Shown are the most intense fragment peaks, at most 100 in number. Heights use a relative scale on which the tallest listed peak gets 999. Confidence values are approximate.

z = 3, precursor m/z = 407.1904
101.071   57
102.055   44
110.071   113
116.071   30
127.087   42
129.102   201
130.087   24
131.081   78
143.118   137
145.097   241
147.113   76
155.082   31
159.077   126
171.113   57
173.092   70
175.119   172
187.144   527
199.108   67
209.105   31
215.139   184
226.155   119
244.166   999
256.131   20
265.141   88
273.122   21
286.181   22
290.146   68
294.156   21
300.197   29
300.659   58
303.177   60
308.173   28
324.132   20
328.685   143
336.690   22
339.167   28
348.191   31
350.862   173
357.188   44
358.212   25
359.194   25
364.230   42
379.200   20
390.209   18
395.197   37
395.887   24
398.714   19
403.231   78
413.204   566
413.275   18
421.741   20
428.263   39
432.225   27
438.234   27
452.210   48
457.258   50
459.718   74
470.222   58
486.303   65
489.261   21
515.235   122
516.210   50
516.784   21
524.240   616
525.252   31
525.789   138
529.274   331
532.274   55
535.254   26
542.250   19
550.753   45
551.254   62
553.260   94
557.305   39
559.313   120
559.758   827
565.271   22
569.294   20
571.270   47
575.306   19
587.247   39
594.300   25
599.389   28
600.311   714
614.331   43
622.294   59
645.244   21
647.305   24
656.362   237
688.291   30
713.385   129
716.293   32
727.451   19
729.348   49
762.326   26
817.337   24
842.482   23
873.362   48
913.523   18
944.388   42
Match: TAERDN[Deamidated]EIDR
Conf.: 99%
Modified residues: deamidation on N6; Monoisotopic mass: 1218.5477 Da; Explained intensity: 27%; Cleavages seen: 9 of 9; Source protein: ATP synthase epsilon chain (atpC, A0A1M6HP96); Location: 83-92; Residues whose order the peaks leave open: none
Peaks accounted for:
mz,ion
102.055,immonium E
145.097,a2
155.082,b2-H2O
173.092,b2
175.119,y1
273.122,y2-NH3
290.146,y2
357.188,internal-AER
403.231,y3
459.718,y7(2+)
515.235,y8-H2O(2+)
516.210,internal-ERDN[Deamidated]
524.240,y8(2+)
532.274,y4
550.753,y9-H2O(2+)
559.758,y9(2+)
647.305,y5
688.291,b6
762.326,y6
817.337,b7

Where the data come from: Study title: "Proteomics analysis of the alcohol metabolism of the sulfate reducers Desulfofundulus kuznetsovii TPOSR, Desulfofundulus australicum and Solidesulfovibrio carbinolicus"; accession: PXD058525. The sample: organism: Desulfofundulus kuznetsovii; strain: TPOSR; material: cells; genotype: wild type; treatment: electron donor: lactate (control); dose: 20 mM; time: mid-exponential phase; setting: 55 °C. Peptides were generated by digestion with trypsin. Instrument used: Orbitrap Exploris 480. Fragmentation used: HCD.